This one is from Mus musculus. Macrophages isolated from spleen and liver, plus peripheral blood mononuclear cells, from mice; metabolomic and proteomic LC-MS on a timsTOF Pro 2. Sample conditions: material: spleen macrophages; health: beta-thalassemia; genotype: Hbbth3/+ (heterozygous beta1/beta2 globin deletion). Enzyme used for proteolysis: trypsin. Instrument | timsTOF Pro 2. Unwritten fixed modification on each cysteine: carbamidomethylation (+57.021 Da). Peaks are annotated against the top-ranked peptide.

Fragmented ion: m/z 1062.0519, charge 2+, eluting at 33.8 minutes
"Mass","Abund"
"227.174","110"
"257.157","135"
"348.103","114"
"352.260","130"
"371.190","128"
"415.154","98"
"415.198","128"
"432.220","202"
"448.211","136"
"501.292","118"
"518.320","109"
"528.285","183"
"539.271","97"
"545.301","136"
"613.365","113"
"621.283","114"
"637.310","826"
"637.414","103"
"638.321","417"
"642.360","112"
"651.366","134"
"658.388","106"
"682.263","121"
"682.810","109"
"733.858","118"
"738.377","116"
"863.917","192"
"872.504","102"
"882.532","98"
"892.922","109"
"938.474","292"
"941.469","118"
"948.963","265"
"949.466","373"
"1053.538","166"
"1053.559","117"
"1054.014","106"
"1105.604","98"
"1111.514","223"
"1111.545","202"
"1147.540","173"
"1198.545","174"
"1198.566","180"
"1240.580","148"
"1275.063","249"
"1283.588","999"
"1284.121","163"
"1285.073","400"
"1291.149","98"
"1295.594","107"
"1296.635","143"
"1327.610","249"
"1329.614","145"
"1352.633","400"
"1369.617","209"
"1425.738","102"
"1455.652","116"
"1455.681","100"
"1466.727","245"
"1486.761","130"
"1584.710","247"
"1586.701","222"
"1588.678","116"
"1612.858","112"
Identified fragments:
  637.310 y(5)
  738.377 y(6) +T
  938.474 y(8) +SL
  1295.594 y(13)
  1352.633 y(14) +G
  863.917 y(17)++ +NFL
  948.963 y(19)++ +LG
  227.174 b(2) +LI
  658.388 b(6)
  1486.761 b(16)
  1053.559 b(12)-NH3
  1053.538 prec-NH3++
  432.220 LGNF internal
  949.466 y(19)++ isotope
First choice: LILGNFLGGGAGDSLTPHNNR, very likely, 90%
Modified residues: none; Formula: C92H147N29O29; Theoretical neutral mass: 2122.0919 Da; Mass error: -1.3 ppm; Backbone bonds with an ion: 8 of 20; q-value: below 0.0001; Protein match: Ficolin-2 (Fcn2, O70497); Residues: 222-242; Protein's organism: Mus musculus; Order not shown by the fragments: L3-G4, N5-F6, G9-D13, S14-L15, P17-R21